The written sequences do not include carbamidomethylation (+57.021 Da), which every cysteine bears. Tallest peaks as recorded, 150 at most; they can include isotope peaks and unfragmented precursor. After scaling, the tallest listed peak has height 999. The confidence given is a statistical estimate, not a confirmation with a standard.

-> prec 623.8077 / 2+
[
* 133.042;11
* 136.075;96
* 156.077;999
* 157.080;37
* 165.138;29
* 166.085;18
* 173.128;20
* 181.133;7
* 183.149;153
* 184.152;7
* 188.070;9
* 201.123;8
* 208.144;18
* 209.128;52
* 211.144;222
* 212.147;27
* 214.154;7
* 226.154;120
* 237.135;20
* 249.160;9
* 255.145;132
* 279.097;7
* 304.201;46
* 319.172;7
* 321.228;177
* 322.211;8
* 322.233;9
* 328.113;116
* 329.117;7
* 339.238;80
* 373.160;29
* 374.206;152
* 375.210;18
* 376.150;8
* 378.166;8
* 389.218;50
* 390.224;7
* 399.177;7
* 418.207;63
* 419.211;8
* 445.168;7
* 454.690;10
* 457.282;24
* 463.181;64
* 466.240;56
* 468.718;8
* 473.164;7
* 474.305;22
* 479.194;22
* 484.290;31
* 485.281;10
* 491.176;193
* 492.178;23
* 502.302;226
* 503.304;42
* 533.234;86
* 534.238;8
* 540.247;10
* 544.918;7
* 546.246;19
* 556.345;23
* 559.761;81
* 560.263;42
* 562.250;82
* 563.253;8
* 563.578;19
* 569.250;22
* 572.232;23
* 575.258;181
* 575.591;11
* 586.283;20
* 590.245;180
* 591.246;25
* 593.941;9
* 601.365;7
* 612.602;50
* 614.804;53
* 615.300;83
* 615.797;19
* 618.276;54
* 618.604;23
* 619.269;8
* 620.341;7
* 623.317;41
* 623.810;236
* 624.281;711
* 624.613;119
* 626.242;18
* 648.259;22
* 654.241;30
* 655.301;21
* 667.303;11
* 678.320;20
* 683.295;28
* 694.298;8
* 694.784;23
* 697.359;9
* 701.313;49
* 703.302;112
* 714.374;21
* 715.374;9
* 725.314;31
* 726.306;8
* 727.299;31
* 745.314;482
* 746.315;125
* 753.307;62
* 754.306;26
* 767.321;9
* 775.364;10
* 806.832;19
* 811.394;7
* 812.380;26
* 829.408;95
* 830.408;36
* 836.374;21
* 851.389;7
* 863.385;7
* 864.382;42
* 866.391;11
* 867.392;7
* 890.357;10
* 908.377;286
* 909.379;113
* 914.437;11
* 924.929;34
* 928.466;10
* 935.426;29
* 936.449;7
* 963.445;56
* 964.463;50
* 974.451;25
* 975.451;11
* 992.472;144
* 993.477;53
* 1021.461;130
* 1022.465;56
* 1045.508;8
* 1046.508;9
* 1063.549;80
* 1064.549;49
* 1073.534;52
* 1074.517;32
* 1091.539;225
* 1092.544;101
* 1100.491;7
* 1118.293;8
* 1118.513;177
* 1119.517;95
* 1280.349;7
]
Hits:
- KPLYPDDYVH, 0.99
Mods: none; Formula: C59H83N13O17; Calculated mass: 1245.6030 Da; Error: -1.7 ppm; Explained intensity: 71%; Bonds covered: 9 of 9; Organism: Mus musculus; Order taken from the database: none
Fragment ions: 136.075 imm. Y, 156.077 y1+, 157.080 y1+ M+1, 183.149 int. PL-CO, 184.152 int. PL-CO M+1, 208.144 b2-H2O+, 209.128 b2-NH3+, 211.144 int. PL, 212.147 int. PL M+1, 226.154 b2+, 237.135 y2-H2O+, 255.145 y2+, 279.097 int. DY, 321.228 b3-H2O+, 322.211 b3-NH3+, 322.233 b3-H2O+ M+1, 328.113 int. PDD, 329.117 int. PDD M+1, 339.238 b3+, 373.160 y6++, 374.206 int. PLY, 375.210 int. PLY M+1, 376.150 int. YPD, 378.166 int. DYV, 418.207 y3+, 419.211 y3+ M+1, 454.690 y7++, 474.305 a4+, 484.290 b4-H2O+, 491.176 int. YPDD, 492.178 int. YPDD M+1, 502.302 b4+, 503.304 b4+ M+1, 533.234 y4+, 534.238 y4+ M+1, 559.761 y9++, 560.263 y9++ M+1, 586.283 int. PLYPD, 590.245 int. PDDYV, 591.246 int. PDDYV M+1, 614.804 p-H2O++, 615.300 p-NH3++, 615.797 p-NH3++ M+1, 623.810 p++, 648.259 y5+, 697.359 b6-NH3+, 701.313 int. PLYPDD, 714.374 b6+, 715.374 b6+ M+1, 727.299 y6-H2O+, 745.314 y6+, 746.315 y6+ M+1, 811.394 b7-H2O+, 812.380 b7-NH3+, 829.408 b7+, 830.408 b7+ M+1, 908.377 y7+, 909.379 y7+ M+1, 974.451 b8-H2O+, 975.451 b8-H2O+ M+1, 992.472 b8+, 993.477 b8+ M+1, 1021.461 y8+, 1022.465 y8+ M+1, 1063.549 a9+, 1064.549 a9+ M+1, 1073.534 b9-H2O+, 1074.517 b9-NH3+, 1091.539 b9+, 1092.544 b9+ M+1, 1118.513 y9+, 1119.517 y9+ M+1

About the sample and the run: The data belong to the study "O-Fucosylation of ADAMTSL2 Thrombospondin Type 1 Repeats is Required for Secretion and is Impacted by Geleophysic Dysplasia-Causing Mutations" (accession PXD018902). organism=Mus musculus. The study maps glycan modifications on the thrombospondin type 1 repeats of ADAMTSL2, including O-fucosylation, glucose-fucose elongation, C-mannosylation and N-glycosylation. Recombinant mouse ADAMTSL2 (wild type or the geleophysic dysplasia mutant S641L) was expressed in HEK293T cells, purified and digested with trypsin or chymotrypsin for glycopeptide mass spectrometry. Ni-NTA-purified ADAMTSL2-Myc-6xHis denatured in urea, reduced with TCEP, alkylated with iodoacetamide, digested with trypsin or chymotrypsin, ZipTip desalted; nano-LC C18 30 min gradient, Q Exactive positive mode, top-10 HCD data-dependent MS/MS. The sample: strain: HEK293T (expression host); material: purified recombinant ADAMTSL2-Myc-6xHis protein. Digestion: chymotrypsin. Acquisition details: instrument Q Exactive, fragmentation HCD.